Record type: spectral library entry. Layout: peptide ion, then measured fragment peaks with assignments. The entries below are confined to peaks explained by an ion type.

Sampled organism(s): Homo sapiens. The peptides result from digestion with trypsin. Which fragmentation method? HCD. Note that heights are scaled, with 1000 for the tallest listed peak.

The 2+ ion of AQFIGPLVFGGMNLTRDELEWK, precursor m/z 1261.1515
{101.072, 58} imm. Q
{120.081, 238} imm. F
{129.103, 108} y1-H2O+
{147.113, 128} y1+
{155.082, 57} internal GP
{159.092, 124} imm. W
{183.077, 147} b2-NH3+
{183.150, 91} internal PL-CO
{200.104, 1000} b2+
{211.145, 113} internal PL
{268.167, 177} internal IGP
{333.192, 499} y2+
{347.172, 893} b3+
{367.234, 61} internal GPLV
{429.216, 65} internal LEW
{432.262, 67} a4+
{444.223, 114} y3-H2O+
{460.256, 108} b4+
{462.239, 94} y3+
{514.307, 85} internal PLVFG
{517.283, 100} b5+
{575.323, 117} y4+
{704.365, 142} y5+
{727.418, 103} b7+
{826.486, 138} b8+
{1003.018, 251} y17++
{1003.518, 370} y17++ isotope
{1031.527, 406} y18++
{1088.076, 97} y19++
{1088.571, 238} y19++ isotope
{1161.602, 206} y20++
{1189.627, 71} y9+
{1252.146, 70} precursor-H2O++
{1303.666, 84} y10+
{1491.723, 127} y12+
{1548.758, 345} y13+
{1695.819, 462} y14+
{1794.908, 148} y15+
{2005.015, 91} y17+
{2006.007, 171} y17+ isotope
{2062.074, 222} y18+
{2189.118, 81} b20+
How sure: 0.99

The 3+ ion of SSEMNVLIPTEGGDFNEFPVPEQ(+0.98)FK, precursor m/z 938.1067
{197.129, 35} internal PV
{199.106, 54} internal PT
{213.159, 36} internal VL
{217.079, 39} internal SE
{227.103, 60} internal PE
{244.092, 73} internal NE
{286.103, 67} b3-H2O+
{294.180, 153} y2+
{304.113, 61} b3+
{310.140, 72} internal PTE-H2O
{327.204, 47} internal NVL
{328.151, 38} internal PTE
{345.159, 47} internal MNV
{356.145, 230} internal PEQ(+0.98)
{375.131, 43} internal EMN
{405.214, 46} y3-H2O+
{423.222, 84} y3+
{503.212, 73} internal PEQ(+0.98)F
{557.220, 160} internal PTEGGD
{648.265, 169} b6+
{649.319, 1000} y5+
{744.323, 71} b7-NH3+
{748.390, 51} y6+
{761.347, 78} b7+
{845.440, 736} y7+
{857.399, 55} b8-NH3+
{874.439, 65} b8+
{992.504, 180} y8+
{1235.589, 67} y10+
How sure: 0.99

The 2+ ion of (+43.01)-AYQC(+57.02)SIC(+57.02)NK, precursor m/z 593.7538
{84.045, 103} imm. Q-NH3
{84.081, 102} imm. K-NH3
{86.097, 135} imm. L/I
{87.056, 20} a1+
{101.071, 148} imm. Q
{115.051, 65} b1+
{129.102, 233} y1-H2O+
{130.086, 64} y1-NH3+
{133.043, 21} imm. C(cam)
{136.076, 1000} imm. Y
{147.113, 91} y1+
{244.130, 42} y2-NH3+
{261.155, 122} y2+
{278.112, 115} b2+
{289.097, 23} internal QC(+57.02)
{292.129, 234} internal YQ
{361.154, 42} internal C(+57.02)SI
{404.159, 84} y3-NH3+
{406.171, 49} b3+
{421.186, 373} y3+
{446.193, 128} y7-H2O++
{452.159, 23} internal YQC(+57.02)
{455.200, 20} y7++
{521.182, 21} internal C(+57.02)SIC(+57.02)
{534.271, 109} y4+
{536.732, 24} y8++
{621.302, 299} y5+
{763.311, 18} y6-H2O+
{764.305, 58} y6-NH3+
{781.333, 509} y6+
{891.377, 23} y7-H2O+
{892.361, 204} y7-NH3+
{909.395, 143} y7+
{1072.467, 34} y8+
How sure: 0.99

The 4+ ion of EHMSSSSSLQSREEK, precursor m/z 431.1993
{129.102, 122} y1-H2O+
{130.087, 101} y1-NH3+
{147.113, 194} y1+
{173.129, 444} internal SL-CO
{201.124, 95} internal SL
{249.098, 976} b2-H2O+
{258.146, 214} y2-H2O+
{267.109, 690} b2+
{276.155, 271} y2+
{324.669, 95} y5++
{379.697, 86} y6-H2O++
{380.140, 295} b3-H2O+
{380.186, 235} y6-NH3++
{388.698, 232} y6++
{398.150, 528} b3+
{445.240, 662} y7++
{467.172, 394} b4-H2O+
{485.182, 247} b4+
{488.755, 1000} y8++
{532.273, 870} y9++
{554.202, 408} b5-H2O+
{572.210, 72} b5+
{575.789, 260} y10++
{648.332, 589} y5+
{728.266, 83} b7-H2O+
{758.381, 214} y6-H2O+
{776.388, 688} y6+
{889.472, 228} y7+
How sure: 0.99